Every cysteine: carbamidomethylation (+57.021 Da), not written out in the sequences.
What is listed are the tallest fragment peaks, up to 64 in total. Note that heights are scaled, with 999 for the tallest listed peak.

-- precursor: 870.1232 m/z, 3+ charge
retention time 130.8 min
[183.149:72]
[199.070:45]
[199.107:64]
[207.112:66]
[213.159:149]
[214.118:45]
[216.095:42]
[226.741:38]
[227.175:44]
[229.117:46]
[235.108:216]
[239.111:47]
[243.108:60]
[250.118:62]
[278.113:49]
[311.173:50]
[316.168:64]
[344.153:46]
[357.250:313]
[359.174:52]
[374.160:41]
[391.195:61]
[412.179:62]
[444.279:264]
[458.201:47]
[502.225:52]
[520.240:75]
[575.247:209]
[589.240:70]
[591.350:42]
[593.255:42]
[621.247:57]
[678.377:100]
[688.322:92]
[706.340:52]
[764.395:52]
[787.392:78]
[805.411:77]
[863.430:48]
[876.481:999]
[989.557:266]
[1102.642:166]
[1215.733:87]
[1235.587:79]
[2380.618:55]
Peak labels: 876.481 (y8); 357.250 (y3); 989.557 (y9); 444.279 (y4); 235.108 (int SF); 575.247 (b5-H2O); 1102.642 (y10); 213.159 (int LV); 678.377 (y6); 688.322 (b6-H2O); 1215.733 (y11); 787.392 (b7-H2O); 805.411 (b7); 520.240 (int PTSFS); 207.112 (int SF-CO); 199.107 (int PT); 412.179 (b4-H2O); 250.118 (int NY-CO); 391.195 (int NYL); 243.108 (int QN); 706.340 (b6); 359.174 (int NML); 278.113 (int NY); 458.201 (int SQQN); 344.153 (int SQQ); 214.118 (int VN); 199.070 (b2-H2O); 227.175 (int LL); 593.255 (b5); 591.350 (y5)
Peptide matches:
* ESVNYLVSQQNMLLLPTSFSPLK, probability 0.99
Theoretical neutral mass: 2607.3618 Da | Mass error: -5.4 ppm | Matched intensity: 83% | Cleavages seen: 11 of 22

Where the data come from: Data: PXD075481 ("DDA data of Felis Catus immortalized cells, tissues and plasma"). Sample origin: Felis catus. Conditions of this sample: material: brain tissue; health: healthy. Enzyme: trypsin. The measurements used Q Exactive HF as the mass spectrometer and HCD for fragmentation.